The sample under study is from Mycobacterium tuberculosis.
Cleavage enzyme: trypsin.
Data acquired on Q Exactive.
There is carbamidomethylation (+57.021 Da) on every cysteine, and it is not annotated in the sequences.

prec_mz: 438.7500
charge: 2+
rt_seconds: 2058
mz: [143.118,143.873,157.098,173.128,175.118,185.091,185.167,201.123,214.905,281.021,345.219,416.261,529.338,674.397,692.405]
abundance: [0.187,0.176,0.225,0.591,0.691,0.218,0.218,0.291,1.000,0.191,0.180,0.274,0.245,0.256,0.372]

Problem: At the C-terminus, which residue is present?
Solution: R = arginine.

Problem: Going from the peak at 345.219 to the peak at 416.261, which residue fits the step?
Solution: Difference 71.042, in line with alanine (A) (residue mass 71.037).

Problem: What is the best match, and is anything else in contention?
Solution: SPYLAAVR (confidence 99%)

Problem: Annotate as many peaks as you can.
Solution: 175.118 = y1 +R, 345.219 = y3 +AV, 416.261 = y4 +A, 529.338 = y5 +L, 692.405 = y6 +Y, 185.091 = b2 +SP, 157.098 = a2

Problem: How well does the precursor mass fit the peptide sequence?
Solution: The calculated m/z is 438.7505, so the error is -1.2 ppm.